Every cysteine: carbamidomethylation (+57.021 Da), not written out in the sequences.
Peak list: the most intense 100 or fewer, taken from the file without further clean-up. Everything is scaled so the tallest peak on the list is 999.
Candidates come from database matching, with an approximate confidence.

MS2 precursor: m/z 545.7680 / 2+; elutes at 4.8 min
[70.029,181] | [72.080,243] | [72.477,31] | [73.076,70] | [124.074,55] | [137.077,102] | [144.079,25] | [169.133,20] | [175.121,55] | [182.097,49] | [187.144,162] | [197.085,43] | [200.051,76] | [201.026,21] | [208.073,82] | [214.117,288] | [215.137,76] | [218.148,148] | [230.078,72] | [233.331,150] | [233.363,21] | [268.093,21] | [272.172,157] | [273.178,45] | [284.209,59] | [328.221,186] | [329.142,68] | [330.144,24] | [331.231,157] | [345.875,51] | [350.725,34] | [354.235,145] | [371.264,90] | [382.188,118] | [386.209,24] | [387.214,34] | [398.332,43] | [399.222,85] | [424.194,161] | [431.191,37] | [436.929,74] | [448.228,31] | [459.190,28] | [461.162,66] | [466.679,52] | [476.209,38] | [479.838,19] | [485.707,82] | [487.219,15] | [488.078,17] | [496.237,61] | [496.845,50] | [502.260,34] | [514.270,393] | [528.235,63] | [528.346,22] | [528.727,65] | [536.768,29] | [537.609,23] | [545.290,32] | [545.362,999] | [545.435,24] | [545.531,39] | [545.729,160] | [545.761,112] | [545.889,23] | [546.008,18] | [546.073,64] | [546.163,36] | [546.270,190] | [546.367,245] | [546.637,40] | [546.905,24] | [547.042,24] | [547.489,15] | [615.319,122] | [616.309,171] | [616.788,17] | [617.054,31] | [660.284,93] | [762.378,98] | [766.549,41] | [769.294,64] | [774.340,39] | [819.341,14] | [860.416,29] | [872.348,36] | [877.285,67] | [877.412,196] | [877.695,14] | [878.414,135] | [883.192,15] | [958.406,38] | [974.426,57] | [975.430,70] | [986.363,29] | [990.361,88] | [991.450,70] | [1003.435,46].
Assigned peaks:
- 72.080: immonium V
- 175.121: y1
- 214.117: b2
- 272.172: y2
- 273.178: y2 isotope
- 329.142: b3
- 330.144: b3 isotope
- 386.209: y3
- 459.190: b4-NH3
- 476.209: b4
- 487.219: y8-H2O^2+
- 496.237: y8^2+
- 514.270: y4
- 536.768: precursor-H2O^2+
- 545.761: precursor^2+
- 615.319: y5
- 762.378: y6
- 877.412: y7
- 878.414: y7 isotope
- 974.426: y8-NH3
- 975.430: y8-NH3 isotope
- 991.450: y8
Proposed peptide: VNDFTQNPR (secure)
Mass error: +1.0 ppm; Cleavages seen: 8 of 8; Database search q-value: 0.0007; Observed mass: 1089.521 Da

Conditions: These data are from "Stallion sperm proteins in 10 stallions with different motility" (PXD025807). The origin of the sample is Equus caballus. Recorded for this sample: material: spermatozoa; method: reversed-phase UHPLC, positive ESI, Q-TOF, auto MS/MS, label-free. enzyme=trypsin. Note that fragmentation was by CID.